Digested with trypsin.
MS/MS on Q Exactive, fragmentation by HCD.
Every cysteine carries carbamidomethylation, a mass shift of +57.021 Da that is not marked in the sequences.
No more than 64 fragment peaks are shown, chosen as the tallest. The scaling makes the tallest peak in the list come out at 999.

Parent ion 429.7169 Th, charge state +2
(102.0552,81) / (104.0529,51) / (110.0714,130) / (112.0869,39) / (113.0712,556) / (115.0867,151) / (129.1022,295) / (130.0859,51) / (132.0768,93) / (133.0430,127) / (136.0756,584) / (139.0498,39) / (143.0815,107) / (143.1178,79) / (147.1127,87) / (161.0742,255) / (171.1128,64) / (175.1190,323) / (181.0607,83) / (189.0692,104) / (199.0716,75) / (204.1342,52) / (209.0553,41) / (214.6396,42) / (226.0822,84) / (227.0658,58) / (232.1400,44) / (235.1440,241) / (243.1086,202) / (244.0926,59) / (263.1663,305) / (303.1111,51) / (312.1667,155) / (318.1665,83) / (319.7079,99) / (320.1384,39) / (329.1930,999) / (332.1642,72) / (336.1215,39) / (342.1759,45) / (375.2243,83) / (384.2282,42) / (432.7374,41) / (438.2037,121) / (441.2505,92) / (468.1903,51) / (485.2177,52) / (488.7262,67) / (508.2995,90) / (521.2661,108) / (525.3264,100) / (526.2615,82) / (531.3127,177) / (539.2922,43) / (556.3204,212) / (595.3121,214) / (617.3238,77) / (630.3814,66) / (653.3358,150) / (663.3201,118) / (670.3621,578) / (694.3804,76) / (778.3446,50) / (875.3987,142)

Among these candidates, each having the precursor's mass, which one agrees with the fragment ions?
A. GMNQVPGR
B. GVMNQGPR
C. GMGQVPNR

A, which is GMNQVPGR. Number of matched b and y ions: 7 for A, 2 for B and 3 for C.

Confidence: 95%
Labelled peaks:
mz,ion
175.1190,y1
232.1400,y2
329.1930,y3
556.3204,y5
670.3621,y6
189.0692,b2
303.1111,b3
312.1667,y3-NH3
539.2922,y5-NH3
653.3358,y6-NH3
161.0742,a2
342.1759,internal-NQV
104.0529,imm M
112.0869,imm R-NH3